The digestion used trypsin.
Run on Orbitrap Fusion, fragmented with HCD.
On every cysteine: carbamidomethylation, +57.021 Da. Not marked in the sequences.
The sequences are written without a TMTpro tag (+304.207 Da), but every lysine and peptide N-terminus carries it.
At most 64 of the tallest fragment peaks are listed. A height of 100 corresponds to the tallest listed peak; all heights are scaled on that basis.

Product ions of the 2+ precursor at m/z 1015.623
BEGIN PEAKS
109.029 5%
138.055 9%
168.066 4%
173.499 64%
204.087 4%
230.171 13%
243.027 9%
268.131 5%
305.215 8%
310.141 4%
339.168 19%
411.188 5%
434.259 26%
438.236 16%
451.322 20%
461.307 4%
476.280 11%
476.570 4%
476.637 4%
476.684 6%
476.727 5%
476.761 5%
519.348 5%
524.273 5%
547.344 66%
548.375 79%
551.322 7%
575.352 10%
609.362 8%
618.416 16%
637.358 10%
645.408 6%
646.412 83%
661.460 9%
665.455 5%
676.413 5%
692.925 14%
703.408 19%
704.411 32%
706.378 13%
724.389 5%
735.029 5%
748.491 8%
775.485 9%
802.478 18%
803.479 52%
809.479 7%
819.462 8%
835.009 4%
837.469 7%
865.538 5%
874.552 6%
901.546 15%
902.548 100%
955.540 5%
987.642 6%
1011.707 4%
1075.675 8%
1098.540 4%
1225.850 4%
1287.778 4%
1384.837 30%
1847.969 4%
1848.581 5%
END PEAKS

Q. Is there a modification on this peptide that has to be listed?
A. None to report.

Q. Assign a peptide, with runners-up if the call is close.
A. ELVPPDTLLSLPK (confident)

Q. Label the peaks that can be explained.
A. intact tag (305.215), int. PPD (310.141), int. PPDT (411.188), b(1) (434.259), y(1) (451.322), a(2) (519.348), int. PPDTL (524.273), b(2) (547.344), y(2) (548.375), a(3) (618.416), int. PPDTLL (637.358), b(3) (646.412), y(3) (661.460), y(10)++ (692.925), y(4) (748.491), b(6) (955.540), y(9) (1287.778), y(10) (1384.837)